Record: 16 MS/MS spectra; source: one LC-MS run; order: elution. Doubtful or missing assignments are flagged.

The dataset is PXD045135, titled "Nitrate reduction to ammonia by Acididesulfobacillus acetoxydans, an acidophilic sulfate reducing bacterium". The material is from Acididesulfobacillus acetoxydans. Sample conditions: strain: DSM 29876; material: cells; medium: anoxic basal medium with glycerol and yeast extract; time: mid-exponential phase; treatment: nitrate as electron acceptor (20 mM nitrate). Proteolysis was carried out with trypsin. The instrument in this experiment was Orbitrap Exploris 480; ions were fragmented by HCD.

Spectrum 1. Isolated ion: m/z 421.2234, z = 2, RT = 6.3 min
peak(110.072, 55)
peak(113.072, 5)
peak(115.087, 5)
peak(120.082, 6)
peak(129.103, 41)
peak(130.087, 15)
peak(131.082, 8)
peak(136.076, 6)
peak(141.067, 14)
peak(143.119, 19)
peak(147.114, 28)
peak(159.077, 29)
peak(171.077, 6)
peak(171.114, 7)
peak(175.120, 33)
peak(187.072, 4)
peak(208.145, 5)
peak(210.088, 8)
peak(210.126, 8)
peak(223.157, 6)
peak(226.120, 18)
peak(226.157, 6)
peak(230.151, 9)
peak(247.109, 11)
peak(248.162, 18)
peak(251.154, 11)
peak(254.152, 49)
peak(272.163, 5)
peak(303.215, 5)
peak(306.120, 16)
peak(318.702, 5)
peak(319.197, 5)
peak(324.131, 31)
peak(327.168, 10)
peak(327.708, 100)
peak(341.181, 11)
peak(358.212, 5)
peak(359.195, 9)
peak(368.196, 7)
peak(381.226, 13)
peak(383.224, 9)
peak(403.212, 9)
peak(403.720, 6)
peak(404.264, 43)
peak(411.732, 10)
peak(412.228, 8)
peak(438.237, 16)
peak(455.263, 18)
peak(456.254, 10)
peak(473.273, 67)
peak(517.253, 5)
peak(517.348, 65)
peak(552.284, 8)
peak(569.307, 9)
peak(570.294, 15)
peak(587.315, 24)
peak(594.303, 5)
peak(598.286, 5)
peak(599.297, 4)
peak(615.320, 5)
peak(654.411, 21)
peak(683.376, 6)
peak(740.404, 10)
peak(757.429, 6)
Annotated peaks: y4 (473.273), b3-18 (254.152), y1-18 (129.103), b2 (159.077), y1 (147.114), y2 (248.162), y4-18 (455.263), y5 (570.294), y1-17 (130.087), b2-18 (141.067), int. PQT (327.168), y7 (740.404), y4-17 (456.254), y2-18 (230.151), y3-17 (359.195), precursor-18^2+ (412.228), a2 (131.082), y5-18 (552.284), y6 (683.376), y3-18 (358.212), b3 (272.163)
Ranked matches:
1. TGLN[-17.0265]PQTK, doubtful, 35%

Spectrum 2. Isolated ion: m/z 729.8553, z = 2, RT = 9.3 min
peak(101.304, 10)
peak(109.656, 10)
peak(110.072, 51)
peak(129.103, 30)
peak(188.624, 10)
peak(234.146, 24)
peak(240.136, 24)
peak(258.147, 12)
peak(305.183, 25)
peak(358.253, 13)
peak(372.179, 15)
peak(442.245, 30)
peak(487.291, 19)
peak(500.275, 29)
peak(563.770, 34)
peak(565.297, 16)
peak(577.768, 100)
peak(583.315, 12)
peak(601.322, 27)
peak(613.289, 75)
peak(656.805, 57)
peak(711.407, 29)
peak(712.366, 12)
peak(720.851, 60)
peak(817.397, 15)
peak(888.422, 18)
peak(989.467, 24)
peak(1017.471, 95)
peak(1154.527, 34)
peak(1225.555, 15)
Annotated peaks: b9^2+ (577.768), b8 (1017.471), b10^2+ (613.289), precursor-18^2+ (720.851), b11^2+ (656.805), immonium H (110.072), b9 (1154.527), y4 (442.245), y1-18 (129.103), y3 (305.183), y2 (234.146), b7 (888.422), b6 (817.397), b10 (1225.555)
Ranked matches:
1. RIAW[+31.9898]EEAEHASK, leaning, 80%

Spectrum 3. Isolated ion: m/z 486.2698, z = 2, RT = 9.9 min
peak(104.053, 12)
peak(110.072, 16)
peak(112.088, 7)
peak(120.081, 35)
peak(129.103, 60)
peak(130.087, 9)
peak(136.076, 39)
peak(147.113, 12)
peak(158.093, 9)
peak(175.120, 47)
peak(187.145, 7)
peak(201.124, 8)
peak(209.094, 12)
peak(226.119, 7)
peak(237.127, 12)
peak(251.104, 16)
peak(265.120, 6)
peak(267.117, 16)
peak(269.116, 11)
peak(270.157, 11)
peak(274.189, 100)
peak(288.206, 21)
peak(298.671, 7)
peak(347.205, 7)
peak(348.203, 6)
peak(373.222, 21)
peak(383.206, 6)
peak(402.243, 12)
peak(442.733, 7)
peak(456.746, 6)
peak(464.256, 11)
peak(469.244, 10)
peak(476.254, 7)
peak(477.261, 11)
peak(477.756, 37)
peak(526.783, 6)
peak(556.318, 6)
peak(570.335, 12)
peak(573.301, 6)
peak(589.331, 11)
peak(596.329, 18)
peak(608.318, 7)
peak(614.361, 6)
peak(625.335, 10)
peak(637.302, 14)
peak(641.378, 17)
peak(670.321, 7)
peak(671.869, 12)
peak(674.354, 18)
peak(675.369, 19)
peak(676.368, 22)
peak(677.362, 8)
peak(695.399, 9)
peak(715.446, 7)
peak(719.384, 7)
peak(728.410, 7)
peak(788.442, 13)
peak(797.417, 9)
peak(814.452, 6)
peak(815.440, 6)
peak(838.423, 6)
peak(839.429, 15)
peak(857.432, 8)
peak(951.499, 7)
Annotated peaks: y1 (175.120), precursor-17^2+ (477.756), y6^2+ (373.222), b2-18 (209.094), precursor-18^2+ (477.261), y5 (589.331), b5 (625.335), y1-17 (158.093), b7 (797.417), y4 (476.254), immonium R-17 (112.088), y3 (347.205), y6-17 (728.410), b3 (383.206)
Ranked matches:
1. PERLEATR, confident, 98%

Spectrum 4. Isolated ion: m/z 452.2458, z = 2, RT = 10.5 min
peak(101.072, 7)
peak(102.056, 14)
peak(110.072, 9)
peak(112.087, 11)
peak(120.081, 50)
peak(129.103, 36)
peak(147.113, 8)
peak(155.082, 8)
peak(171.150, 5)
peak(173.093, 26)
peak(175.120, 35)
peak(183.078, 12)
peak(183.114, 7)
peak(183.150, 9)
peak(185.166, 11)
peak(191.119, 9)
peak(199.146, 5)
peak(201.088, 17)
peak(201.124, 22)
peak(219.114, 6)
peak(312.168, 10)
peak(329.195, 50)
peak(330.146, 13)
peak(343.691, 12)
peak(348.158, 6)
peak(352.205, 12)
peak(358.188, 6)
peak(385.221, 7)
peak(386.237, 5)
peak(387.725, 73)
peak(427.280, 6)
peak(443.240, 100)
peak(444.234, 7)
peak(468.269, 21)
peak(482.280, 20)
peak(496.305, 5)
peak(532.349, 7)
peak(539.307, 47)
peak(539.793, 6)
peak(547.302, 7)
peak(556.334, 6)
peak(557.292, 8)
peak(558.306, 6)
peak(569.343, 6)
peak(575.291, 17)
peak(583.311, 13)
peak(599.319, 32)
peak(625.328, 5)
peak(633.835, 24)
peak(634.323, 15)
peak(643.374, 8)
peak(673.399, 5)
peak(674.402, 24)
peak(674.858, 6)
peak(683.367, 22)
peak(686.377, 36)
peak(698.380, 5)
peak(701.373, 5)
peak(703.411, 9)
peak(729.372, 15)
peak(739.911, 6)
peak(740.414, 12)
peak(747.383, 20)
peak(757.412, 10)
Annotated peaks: precursor-18^2+ (443.240), y7^2+ (387.725), y3 (329.195), immonium F (120.081), y5-17 (539.307), y6-17 (686.377), y1 (175.120), a2 (173.093), y4-17 (468.269), b5 (575.291), b2 (201.088), b7 (729.372), a1 (102.056), b3-18 (330.146), y6^2+ (352.205), y6-17^2+ (343.691), b2-18 (183.078), immonium R-17 (112.087), y7-17 (757.412), y3-17 (312.168), int. AF-28 (191.119), int. PG (155.082), a5 (547.302), b3 (348.158), int. AF (219.114), y5 (556.334), a7 (701.373)
Ranked matches:
1. EAFARPGR, confident, 98%

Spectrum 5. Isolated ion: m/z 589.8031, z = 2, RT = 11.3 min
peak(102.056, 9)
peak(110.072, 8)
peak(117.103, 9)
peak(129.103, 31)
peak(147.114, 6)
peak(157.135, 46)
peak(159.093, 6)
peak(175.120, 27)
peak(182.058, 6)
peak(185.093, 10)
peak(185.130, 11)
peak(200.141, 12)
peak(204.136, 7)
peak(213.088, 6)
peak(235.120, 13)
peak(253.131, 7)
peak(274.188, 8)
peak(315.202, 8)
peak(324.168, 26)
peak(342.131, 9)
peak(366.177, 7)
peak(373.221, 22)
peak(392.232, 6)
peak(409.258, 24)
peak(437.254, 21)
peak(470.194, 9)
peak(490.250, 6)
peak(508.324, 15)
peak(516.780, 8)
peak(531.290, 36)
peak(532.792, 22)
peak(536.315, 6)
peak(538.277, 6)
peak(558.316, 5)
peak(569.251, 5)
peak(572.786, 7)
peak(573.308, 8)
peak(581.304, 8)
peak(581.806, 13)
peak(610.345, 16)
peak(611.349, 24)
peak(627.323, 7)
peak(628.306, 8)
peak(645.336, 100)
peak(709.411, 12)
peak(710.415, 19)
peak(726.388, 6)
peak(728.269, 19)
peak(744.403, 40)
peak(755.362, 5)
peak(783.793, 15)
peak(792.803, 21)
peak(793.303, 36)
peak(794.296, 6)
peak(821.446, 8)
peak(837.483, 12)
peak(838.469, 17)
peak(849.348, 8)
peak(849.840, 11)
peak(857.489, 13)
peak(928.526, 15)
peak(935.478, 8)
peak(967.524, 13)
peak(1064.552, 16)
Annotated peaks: y1 (175.120), y5 (610.345), y7 (837.483), y6 (709.411), a2 (185.093), immonium E (102.056), b4 (470.194), b3 (342.131), immonium H (110.072), y2 (274.188), b2 (213.088)
Ranked matches:
1. DPEQVAQHVR, fairly confident, 85%

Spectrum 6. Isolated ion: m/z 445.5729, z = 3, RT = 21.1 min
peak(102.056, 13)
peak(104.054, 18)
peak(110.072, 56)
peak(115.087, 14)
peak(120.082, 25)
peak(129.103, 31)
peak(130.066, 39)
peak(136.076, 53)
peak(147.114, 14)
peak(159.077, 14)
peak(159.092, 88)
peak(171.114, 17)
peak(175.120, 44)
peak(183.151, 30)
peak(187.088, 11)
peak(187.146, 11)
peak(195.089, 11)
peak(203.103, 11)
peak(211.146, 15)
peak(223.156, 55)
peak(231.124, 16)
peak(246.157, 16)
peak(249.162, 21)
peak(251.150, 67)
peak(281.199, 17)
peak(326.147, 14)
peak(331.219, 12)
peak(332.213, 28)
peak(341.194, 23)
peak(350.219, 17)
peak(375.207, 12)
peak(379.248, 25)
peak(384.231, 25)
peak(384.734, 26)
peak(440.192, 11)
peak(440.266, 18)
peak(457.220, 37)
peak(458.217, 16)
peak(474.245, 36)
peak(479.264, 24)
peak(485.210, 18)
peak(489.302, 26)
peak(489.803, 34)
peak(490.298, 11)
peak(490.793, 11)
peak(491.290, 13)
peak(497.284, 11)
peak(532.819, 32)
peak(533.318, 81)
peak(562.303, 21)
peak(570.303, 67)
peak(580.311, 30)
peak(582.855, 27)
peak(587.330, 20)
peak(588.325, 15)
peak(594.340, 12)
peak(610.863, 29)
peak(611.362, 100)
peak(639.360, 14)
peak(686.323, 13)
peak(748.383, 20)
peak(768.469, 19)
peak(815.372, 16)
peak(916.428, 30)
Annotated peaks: immonium W (159.092), b2 (251.150), y5-17 (570.303), immonium H (110.072), a2 (223.156), y1 (175.120), y4-17 (457.220), y4 (474.245), b3-18 (332.213), b4 (479.264), b5 (562.303), b6 (748.383), y5 (587.330), b3 (350.219), y2 (246.157), immonium E (102.056)
Ranked matches:
1. HIVET[-18.0106]WLNNAR, leaning, 65%

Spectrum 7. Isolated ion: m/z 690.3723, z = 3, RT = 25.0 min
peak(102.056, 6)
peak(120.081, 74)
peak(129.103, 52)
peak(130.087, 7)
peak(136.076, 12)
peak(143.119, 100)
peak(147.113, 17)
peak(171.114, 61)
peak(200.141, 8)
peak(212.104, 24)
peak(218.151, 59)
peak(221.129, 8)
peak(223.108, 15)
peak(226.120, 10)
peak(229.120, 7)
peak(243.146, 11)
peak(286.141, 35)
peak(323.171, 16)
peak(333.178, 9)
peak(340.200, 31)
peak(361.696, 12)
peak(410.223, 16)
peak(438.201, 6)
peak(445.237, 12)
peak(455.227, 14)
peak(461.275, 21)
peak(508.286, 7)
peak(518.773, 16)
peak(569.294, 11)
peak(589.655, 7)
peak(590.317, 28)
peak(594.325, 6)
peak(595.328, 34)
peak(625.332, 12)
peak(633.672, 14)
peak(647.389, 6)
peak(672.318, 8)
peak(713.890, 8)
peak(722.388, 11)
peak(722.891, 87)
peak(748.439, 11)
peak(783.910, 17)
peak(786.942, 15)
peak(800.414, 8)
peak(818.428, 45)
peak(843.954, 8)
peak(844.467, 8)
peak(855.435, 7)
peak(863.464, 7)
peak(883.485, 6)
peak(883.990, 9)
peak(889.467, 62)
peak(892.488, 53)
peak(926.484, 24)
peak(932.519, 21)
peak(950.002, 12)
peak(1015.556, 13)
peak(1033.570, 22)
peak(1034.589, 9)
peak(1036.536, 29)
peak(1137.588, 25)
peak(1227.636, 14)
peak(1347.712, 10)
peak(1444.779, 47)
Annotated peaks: a2 (143.119), y13^2+ (722.891), immonium F (120.081), y8 (889.467), b2 (171.114), y2 (218.151), y16^2+ (892.488), y1-18 (129.103), y13 (1444.779), y7 (818.428), b3 (286.141), y16^3+ (595.328), int. PNK (340.200), y9 (1036.536), y5 (590.317), y10 (1137.588), int. PN (212.104), b17^2+ (926.484), b10 (1033.570), b9 (932.519), y4 (461.275), y1 (147.113), y9^2+ (518.773), b8^2+ (410.223), y14^2+ (786.942), int. DPNK (455.227), y17^3+ (633.672), b10-18 (1015.556), b6 (625.332), y17^2+ (950.002), y8^2+ (445.237), b7^2+ (361.696), y10^2+ (569.294), int. NK (243.146), b7 (722.388), y12 (1347.712), y3 (333.178), y16-18^2+ isotope (883.990), y13-18^2+ (713.890), y7-18 (800.414), y15^2+ (843.954), y2-18 (200.141), y1-17 (130.087), int. LD (229.120), b10-18^2+ (508.286), y16-18^2+ (883.485), int. PNKPPL (647.389), immonium E (102.056)
Ranked matches:
1. GLDPNKPPLTFAEVEKDAK, confident, 99%

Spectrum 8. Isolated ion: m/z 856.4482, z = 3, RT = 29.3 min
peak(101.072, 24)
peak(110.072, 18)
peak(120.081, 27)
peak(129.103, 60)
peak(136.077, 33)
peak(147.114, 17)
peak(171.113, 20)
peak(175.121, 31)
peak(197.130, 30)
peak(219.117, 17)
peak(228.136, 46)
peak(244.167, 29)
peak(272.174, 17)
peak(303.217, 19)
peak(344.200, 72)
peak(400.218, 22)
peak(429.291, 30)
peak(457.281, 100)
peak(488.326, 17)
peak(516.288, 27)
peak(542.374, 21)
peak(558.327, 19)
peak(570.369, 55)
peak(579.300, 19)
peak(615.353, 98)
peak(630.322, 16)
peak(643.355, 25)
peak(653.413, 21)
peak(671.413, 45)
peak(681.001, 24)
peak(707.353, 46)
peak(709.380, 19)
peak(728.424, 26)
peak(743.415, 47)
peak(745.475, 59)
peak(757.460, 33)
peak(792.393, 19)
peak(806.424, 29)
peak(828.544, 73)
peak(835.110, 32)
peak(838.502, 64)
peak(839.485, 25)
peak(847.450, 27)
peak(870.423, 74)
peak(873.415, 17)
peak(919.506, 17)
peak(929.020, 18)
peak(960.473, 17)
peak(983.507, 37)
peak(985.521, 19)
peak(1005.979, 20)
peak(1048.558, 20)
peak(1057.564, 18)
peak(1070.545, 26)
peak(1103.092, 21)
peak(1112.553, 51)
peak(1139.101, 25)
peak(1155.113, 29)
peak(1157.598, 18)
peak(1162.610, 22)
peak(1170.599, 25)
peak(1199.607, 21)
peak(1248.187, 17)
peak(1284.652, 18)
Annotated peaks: int. QTVK (457.281), y7 (870.423), y9 (1112.553), b2 (228.136), y6 (707.353), y8 (983.507), immonium Y (136.077), y1 (175.121), y7-64 (806.424), y6-64 (643.355), immonium Q (101.072), y9-64 (1048.558), y17^2+ (1005.979), y4 (579.300), y2 (303.217), b18-18^2+ (985.521), b11 (1284.652), y8-64 (919.506)
Ranked matches:
1. VQTVKEWLGDQGLEIYGAM[+15.9949]EKR picked at isotope +1, leaning, 80%
2. VQTVKEWLGDQ[+0.9840]GLEIYGAM[+15.9949]EKR, doubtful, 10%
Either deamidation, or the instrument picked a heavier isotope.

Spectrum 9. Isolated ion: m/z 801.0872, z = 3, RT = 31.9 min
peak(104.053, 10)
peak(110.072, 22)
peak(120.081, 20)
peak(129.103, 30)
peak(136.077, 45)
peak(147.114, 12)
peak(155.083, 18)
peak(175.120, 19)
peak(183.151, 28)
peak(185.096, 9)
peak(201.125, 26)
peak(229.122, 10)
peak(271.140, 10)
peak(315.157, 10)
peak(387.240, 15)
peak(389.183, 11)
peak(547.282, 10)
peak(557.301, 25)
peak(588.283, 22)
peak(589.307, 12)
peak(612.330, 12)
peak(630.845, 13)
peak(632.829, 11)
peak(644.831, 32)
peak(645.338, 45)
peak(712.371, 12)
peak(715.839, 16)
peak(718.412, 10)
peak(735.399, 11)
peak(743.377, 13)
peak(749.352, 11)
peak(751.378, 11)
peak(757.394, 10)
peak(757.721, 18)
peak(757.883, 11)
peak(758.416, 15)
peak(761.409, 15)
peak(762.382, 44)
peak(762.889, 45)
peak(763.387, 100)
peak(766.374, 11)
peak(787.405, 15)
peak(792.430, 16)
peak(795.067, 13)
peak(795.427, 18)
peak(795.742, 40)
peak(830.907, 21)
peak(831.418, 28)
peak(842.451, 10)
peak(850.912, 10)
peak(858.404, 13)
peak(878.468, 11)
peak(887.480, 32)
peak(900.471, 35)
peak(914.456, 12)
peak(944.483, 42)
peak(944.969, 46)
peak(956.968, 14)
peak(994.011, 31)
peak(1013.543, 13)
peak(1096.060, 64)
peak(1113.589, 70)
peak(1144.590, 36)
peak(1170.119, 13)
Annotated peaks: none made
Ranked matches: no confident match

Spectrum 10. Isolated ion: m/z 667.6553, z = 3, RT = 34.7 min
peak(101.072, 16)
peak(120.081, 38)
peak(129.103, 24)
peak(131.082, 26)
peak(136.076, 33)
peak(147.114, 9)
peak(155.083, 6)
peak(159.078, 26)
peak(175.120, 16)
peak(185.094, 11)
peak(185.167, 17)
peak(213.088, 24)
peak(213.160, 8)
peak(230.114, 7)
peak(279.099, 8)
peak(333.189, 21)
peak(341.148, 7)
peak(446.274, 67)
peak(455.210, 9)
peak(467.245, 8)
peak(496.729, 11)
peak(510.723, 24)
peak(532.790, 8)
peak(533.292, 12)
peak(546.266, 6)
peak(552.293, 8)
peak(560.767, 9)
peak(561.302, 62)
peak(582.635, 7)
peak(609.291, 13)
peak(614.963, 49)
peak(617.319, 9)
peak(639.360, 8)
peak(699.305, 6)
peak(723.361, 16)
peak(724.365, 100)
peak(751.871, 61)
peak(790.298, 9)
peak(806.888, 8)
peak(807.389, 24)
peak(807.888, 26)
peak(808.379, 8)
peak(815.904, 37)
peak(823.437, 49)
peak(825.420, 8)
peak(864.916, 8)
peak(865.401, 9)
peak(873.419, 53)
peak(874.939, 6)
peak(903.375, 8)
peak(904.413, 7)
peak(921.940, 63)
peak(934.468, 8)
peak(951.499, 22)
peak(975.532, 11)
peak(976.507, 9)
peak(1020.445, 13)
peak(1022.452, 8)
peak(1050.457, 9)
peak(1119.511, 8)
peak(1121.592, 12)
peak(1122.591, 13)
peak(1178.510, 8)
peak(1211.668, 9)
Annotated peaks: y6 (724.365), y4 (446.274), y16^2+ (921.940), y5 (561.302), y13^2+ (751.871), y15^2+ (873.419), y7 (823.437), y16^3+ (614.963), immonium F (120.081), y14^2+ (815.904), immonium Y (136.076), a2 (131.082), b2 (159.078), y14-17^2+ isotope (807.888), y14-17^2+ (807.389), int. PD (213.088), y8 (951.499), y3 (333.189), y12^2+ (723.361), immonium Q (101.072), y1 (175.120), int. SP (185.094), b10 (1050.457), b8 (790.298), y10 (1211.668), b9 (903.375), b11 (1178.510), y8-17 (934.468), y8-18^2+ (467.245), int. YD (279.099), y15-17^2+ (864.916), y14-18^2+ (806.888), int. PDQ (341.148), int. GP (155.083)
Ranked matches:
1. ASPDQGPDLFQVYDIGTR plus a sodium ion in place of a proton (+21.982 Da), site not determined, fairly confident, 90%

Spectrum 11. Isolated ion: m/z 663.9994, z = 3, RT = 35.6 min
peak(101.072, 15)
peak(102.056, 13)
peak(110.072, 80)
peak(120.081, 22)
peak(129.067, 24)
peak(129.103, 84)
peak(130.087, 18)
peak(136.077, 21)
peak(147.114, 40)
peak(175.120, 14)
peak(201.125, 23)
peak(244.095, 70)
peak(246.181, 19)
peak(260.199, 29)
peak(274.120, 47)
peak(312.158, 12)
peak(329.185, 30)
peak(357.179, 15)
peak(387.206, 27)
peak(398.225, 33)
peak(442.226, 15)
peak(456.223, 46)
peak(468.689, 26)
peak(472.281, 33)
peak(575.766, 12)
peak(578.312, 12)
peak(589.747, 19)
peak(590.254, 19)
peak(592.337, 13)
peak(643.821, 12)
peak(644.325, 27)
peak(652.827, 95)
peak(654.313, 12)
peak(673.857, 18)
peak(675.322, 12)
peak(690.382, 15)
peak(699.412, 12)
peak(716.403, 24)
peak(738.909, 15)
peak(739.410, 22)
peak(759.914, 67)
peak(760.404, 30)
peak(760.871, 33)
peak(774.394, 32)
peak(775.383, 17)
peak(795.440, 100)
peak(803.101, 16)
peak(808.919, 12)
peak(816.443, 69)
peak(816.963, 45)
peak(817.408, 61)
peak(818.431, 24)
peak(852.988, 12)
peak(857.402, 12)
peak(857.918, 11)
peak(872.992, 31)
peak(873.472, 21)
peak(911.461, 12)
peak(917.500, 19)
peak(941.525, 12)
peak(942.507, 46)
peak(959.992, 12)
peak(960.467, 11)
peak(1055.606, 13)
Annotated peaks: y11^2+ (652.827), y1-18 (129.103), b3 (244.095), y14^2+ (817.408), y1 (147.114), y4 (472.281), y13^2+ (760.871), a4 (329.185), y2 (260.199), y11-17^2+ (644.325), b2 (129.067), y1-17 (130.087), a2 (101.072), b4 (357.179), immonium E (102.056), y11-18^2+ (643.821), y6 (699.412), y8 (941.525), y17^2+ (959.992)
Ranked matches:
1. AGDIITDPDIEILNPDLK + a calcium ion in place of two protons (+37.947 Da) (site open), fairly confident, 90%

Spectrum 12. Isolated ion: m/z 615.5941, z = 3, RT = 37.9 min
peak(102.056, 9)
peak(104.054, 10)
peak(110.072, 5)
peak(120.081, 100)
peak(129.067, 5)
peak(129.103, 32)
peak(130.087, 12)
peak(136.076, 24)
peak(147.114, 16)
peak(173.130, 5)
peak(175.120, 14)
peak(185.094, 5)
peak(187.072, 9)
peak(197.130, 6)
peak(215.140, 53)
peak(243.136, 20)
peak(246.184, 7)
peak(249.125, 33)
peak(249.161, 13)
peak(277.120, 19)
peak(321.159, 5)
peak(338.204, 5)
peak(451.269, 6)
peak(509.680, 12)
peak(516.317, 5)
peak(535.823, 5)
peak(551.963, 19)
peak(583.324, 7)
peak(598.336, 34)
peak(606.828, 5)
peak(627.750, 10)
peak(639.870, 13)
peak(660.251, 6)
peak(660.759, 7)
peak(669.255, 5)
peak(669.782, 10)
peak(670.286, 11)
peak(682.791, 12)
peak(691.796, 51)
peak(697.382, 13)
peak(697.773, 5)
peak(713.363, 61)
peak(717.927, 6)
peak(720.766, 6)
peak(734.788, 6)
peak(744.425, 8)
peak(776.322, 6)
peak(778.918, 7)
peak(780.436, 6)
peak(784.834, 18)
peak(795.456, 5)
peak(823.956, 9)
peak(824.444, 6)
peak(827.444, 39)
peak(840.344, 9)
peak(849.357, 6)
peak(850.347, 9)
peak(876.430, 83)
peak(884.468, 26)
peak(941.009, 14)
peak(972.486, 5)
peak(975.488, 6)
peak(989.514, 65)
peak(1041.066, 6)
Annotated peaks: immonium F (120.081), y12^2+ (691.796), a2 (249.125), y1-18 (129.103), immonium Y (136.076), b2 (277.120), y14^2+ (784.834), y1 (147.114), y1-17 (130.087), y12-18^2+ (682.791), immonium M (104.054), y15-18^2+ (840.344), immonium E (102.056), y2 (246.184), b7-18 (776.322), y15^2+ (849.357)
Ranked matches:
1. FEADPAYADFATMMVK + a calcium ion in place of two protons (+37.947 Da) (site open), tentative, 40%

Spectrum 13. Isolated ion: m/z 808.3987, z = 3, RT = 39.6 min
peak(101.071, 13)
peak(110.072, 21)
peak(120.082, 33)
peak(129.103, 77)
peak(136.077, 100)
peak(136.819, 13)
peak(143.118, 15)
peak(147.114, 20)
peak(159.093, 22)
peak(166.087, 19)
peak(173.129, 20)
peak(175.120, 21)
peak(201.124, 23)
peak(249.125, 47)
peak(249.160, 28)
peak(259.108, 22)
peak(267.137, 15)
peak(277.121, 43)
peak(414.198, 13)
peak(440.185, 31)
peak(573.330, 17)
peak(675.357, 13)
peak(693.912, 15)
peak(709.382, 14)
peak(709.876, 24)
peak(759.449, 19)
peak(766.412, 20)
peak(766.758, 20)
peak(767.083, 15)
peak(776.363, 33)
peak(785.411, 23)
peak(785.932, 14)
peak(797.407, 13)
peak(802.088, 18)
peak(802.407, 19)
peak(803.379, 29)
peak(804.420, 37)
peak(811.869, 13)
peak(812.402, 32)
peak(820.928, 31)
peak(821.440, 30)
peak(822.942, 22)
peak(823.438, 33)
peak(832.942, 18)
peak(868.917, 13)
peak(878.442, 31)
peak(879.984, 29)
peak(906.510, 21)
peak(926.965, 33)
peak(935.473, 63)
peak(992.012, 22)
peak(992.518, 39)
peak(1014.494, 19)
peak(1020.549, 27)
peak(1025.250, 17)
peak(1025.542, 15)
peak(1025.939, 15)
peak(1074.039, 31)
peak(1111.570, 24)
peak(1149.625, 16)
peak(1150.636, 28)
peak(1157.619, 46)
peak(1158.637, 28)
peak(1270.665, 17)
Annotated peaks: immonium Y (136.077), y17^2+ (935.473), a2 (249.125), y10 (1157.619), b2 (277.121), y18^2+ isotope (992.518), immonium F (120.082), y17-17^2+ (926.965), y15-17^2+ (812.402), y16^2+ (878.442), b3 (440.185), y15^2+ (820.928), y9 (1020.549), int. LS (201.124), y14^2+ (785.411), b2-18 (259.108), y18^2+ (992.012), y8 (906.510), immonium H (110.072), y1 (175.120), int. LS-28 (173.129), precursor-17^3+ (802.407), y7 (759.449), y11 (1270.665), int. INDA (414.198), immonium Q (101.071)
Ranked matches:
1. EFYINDAGNQIHNFALSLEAR picked at isotope +1, leaning, 80%
2. EFYIN[+0.9840]DAGNQIHNFALSLEAR, doubtful, 15%
Either deamidation, or the instrument picked a heavier isotope.

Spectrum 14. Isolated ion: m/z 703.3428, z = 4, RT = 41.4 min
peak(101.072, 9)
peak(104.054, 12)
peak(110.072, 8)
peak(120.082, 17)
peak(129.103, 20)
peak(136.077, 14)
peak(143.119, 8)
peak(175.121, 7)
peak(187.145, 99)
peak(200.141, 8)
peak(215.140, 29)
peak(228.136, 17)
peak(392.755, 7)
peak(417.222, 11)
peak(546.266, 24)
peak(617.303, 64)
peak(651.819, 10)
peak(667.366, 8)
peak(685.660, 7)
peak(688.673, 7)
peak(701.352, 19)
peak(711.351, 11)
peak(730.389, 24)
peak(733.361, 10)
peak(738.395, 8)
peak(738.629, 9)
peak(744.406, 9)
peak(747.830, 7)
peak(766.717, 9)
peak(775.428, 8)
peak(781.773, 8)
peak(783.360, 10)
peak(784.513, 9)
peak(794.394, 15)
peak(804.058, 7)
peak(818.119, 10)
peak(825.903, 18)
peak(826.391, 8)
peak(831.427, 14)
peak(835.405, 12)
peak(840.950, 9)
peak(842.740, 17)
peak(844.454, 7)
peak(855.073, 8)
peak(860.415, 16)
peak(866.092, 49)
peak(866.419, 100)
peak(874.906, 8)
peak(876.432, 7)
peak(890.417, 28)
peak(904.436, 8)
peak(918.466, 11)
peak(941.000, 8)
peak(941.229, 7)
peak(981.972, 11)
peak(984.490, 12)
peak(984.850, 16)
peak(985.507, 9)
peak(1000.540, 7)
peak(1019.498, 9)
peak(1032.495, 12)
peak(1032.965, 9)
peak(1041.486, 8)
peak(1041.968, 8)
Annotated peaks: y24^3+ isotope (866.419), a2 (187.145), y5 (617.303), y24^3+ (866.092), b2 (215.140), b17^2+ (890.417), y6 (730.389), y4 (546.266), y7 (831.427), immonium M (104.054), b20-17^2+ (1032.495), y8 (918.466), b19-17^2+ (981.972), y3 (417.222), y13^2+ (733.361), y19-17^2+ (1032.965), immonium Q (101.072), y19^2+ (1041.486), y22^3+ (804.058), b8 (844.454), y1 (175.121)
Ranked matches:
1. TLADISKDLGEAMPGLEISTIAENQR + a calcium ion in place of two protons (+37.947 Da) (site open), fairly confident, 90%

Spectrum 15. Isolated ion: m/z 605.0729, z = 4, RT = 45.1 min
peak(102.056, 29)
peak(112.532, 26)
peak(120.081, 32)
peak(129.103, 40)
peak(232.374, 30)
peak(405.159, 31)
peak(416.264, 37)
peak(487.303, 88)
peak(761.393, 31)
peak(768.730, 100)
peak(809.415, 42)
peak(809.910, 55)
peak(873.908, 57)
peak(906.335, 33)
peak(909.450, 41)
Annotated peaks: y22^3+ (768.730), y5 (487.303), b15^2+ isotope (809.910), b15^2+ (809.415), b17^2+ (909.450), y4 (416.264), y15^2+ (761.393), immonium E (102.056)
Ranked matches:
1. IGLVNHVYPSSALLDEALALAGR plus a calcium ion in place of two protons (+37.947 Da), site not determined, tentative, 40%

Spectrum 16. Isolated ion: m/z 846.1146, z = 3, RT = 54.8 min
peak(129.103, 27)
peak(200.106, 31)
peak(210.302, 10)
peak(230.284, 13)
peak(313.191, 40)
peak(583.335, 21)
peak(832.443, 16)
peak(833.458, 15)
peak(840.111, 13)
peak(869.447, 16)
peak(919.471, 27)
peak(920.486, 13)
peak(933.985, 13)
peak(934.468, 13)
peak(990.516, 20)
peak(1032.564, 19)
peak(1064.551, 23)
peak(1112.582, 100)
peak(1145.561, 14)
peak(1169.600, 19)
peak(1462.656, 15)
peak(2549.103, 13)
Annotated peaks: y20^2+ (1112.582), b3 (313.191), b2 (200.106), y8 (919.471), y18^2+ (990.516), y9 (1032.564), y16^2+ (869.447), y7 (832.443), precursor-18^3+ (840.111), y17^2+ (933.985)
Ranked matches:
1. QALPFLEGAEDVLVLSGDQPLFR plus a sodium ion in place of a proton (+21.982 Da), site not determined, tentative, 40%